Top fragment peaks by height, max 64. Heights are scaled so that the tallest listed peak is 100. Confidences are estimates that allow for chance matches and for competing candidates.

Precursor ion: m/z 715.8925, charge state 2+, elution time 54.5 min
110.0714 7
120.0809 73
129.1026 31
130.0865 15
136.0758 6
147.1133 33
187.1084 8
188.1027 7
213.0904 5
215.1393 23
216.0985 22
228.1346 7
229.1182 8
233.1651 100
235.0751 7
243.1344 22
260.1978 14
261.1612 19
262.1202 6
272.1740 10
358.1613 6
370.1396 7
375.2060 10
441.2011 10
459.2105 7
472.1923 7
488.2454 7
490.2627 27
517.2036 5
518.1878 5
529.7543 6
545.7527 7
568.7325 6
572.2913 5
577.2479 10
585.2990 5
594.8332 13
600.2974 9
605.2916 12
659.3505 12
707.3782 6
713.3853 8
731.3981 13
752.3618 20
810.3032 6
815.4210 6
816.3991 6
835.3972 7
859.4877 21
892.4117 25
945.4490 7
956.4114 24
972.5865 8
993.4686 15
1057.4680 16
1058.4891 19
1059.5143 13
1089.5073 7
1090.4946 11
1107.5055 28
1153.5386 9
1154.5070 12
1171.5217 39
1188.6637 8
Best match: LEDTLKDENLIK 99%
Mods: none | Calculated mass: 1429.7664 Da | Precursor mass error: +2.8 ppm | Intensity explained: 31% | Bond coverage: 10 of 11 | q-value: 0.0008 | From protein: Glutathione synthetase (gss, Q5XJT8) | Protein positions: 5-16 | Neutral mass: 1429.770 Da | Residues whose order the peaks leave open: E8-N9
Fragment annotation:
  147.1133 y1
  260.1978 y2
  731.3981 y6
  859.4877 y7
  972.5865 y8
  1188.6637 y10
  594.8332 y10++
  659.3505 y11++
  243.1344 b2
  358.1613 b3
  459.2105 b4
  572.2913 b5
  815.4210 b7
  1058.4891 b9
  529.7543 b9++
  129.1026 y1-H2O
  130.0865 y1-NH3
  713.3853 y6-H2O
  441.2011 b4-H2O
  215.1393 a2
  707.3782 precursor-NH3++

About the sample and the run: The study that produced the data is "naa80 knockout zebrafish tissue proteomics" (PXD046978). organism=Danio rerio. Conditions of this sample: material: gut; genotype: wild type. Proteolytic enzyme: trypsin. Data were collected with HCD fragmentation on Orbitrap Exploris 480.